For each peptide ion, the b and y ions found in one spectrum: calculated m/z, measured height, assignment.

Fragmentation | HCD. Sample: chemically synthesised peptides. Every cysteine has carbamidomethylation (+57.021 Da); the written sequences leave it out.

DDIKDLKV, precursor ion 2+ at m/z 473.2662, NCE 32
118.086: 0.460 y1
231.061: 0.360 b2
246.181: 0.490 y2
301.697: 0.070 y5(2+)
344.145: 0.120 b3
358.239: 0.300 y6(2+)
359.265: 0.310 y3
414.727: 0.030 b7(2+)
415.753: 0.070 y7(2+)
472.240: 0.200 b4
474.292: 0.230 y4
587.267: 1.000 b5
602.387: 0.560 y5
700.351: 0.350 b6
715.471: 0.130 y6
828.446: 0.100 b7

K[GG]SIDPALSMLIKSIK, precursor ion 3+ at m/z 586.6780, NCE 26
147.113: 0.240 y1
260.197: 0.030 y2
328.174: 0.090 b5(2+)
330.177: 0.200 b2
347.229: 0.220 y3
351.250: 0.110 y6(2+)
363.693: 0.080 b6(2+)
416.770: 0.160 y7(2+)
420.235: 0.210 b7(2+)
443.261: 0.090 b3
460.286: 0.480 y8(2+)
463.751: 0.300 b8(2+)
475.324: 0.170 y4
516.828: 0.270 y9(2+)
529.271: 0.050 b9(2+)
558.288: 0.380 b4
585.813: 0.160 b10(2+)
588.408: 0.500 y5
600.873: 0.800 y11(2+)
642.355: 0.070 b11(2+)
655.341: 0.100 b5
658.386: 0.280 y12(2+)
701.492: 0.450 y6
706.403: 0.020 b12(2+)
714.928: 0.770 y13(2+)
726.378: 1.000 b6
749.919: 0.100 b13(2+)
758.444: 0.450 y14(2+)
806.461: 0.150 b14(2+)
832.532: 0.340 y7
839.462: 0.220 b7
919.565: 0.770 y8
926.494: 0.240 b8
1032.649: 0.130 y9
1057.535: 0.130 b9
1170.619: 0.050 b10
1200.738: 0.030 y11
1283.703: 0.060 b11

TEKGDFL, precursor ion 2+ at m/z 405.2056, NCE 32
132.102: 1.000 y1
231.098: 0.160 b2
266.124: 0.120 b5(2+)
279.170: 0.110 y2
416.214: 0.080 b4
531.241: 0.450 b5
579.314: 0.310 y5
678.309: 0.240 b6
708.356: 0.140 y6

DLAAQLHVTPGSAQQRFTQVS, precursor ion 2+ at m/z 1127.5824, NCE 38
229.118: 0.520 b2
300.155: 1.000 b3
371.193: 0.530 b4
499.251: 0.440 b5
612.335: 0.290 b6
737.394: 0.050 y6
749.394: 0.420 b7
821.918: 0.040 y15(2+)
848.462: 0.170 b8
865.453: 0.060 y7
949.510: 0.080 b9
993.511: 0.050 y8
1064.548: 0.050 y9
1208.602: 0.080 y11
1305.655: 0.730 y12
1406.702: 0.300 y13
1505.771: 0.140 y14